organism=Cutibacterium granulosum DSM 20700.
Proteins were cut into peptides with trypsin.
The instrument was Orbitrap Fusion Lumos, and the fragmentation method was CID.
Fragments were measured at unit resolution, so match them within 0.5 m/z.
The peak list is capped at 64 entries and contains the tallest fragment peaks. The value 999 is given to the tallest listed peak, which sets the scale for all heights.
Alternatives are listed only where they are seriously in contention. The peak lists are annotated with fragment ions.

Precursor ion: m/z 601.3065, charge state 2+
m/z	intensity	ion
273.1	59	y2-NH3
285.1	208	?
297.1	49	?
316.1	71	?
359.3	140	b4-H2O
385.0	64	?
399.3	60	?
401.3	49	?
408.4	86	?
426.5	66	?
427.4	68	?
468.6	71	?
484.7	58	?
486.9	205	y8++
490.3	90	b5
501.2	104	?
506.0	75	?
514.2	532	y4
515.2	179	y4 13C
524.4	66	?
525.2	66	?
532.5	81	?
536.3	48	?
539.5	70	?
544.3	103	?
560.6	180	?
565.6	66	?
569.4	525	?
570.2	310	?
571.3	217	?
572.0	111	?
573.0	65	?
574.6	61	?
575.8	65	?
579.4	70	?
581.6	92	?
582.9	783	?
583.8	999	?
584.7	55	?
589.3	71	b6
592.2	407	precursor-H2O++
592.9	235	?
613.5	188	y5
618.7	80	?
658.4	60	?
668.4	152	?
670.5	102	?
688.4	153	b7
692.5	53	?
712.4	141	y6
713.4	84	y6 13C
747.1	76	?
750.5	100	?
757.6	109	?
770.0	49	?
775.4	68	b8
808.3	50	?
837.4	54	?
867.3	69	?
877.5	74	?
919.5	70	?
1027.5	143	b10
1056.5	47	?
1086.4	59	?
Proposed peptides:
1. GTAM(+15.99)LVVSHDR | 0.99
Molecular formula: C49H84N16O17S
Monoisotopic mass: 1200.5921 Da
Matched intensity: 27%
Backbone bonds with an ion: 6 of 10
Measured neutral mass: 1200.598 Da
Residues whose order the peaks leave open: G1-A3, M4-L5, H9-D10